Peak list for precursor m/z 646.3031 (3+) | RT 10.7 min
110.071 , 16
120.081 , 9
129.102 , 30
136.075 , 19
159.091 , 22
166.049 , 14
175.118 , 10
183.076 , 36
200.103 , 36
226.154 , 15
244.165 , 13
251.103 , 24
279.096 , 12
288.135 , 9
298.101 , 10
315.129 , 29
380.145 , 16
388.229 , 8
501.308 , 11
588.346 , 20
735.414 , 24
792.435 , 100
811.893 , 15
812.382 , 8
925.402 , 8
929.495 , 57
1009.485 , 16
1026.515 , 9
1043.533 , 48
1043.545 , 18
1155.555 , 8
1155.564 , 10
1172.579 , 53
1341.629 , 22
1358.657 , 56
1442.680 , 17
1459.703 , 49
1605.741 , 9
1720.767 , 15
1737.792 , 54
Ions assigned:
110.071,H immonium
120.081,F immonium
136.075,Y immonium
159.091,W immonium
175.118,y1
183.076,b2-NH3
200.103,b2
251.103,internal DY-CO
279.096,internal DY
288.135,internal TW
298.101,b3-NH3
315.129,b3
380.145,internal DYT
388.229,y3
501.308,y4
588.346,y5
735.414,y6
792.435,y7
811.893,y13++
929.495,y8
1026.515,y9-NH3
1043.533,y9
1155.555,y10-NH3
1172.579,y10
1341.629,y11-NH3
1358.657,y11
1442.680,y12-NH3
1459.703,y12
1605.741,y13-NH3
1720.767,y14-NH3
1737.792,y14
Top hit: AQDYTWENHGFSLVNR
Match confidence: very high
Close rivals: none in contention
Mods: none | Elemental formula: C86H121N25O27 | Intensity explained: 86% | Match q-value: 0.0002 | Order taken from the database: A1-Q2, V14-N15

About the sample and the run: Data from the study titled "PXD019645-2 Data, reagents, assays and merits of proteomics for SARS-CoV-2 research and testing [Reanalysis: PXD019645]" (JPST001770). Cell line proteomes, deep-scale with peptide fractionation; LC-MS/MS on an Orbitrap Fusion Lumos; reanalysed with MaxQuant. The digest was prepared with trypsin. The mass spectrometer was Orbitrap Fusion Lumos.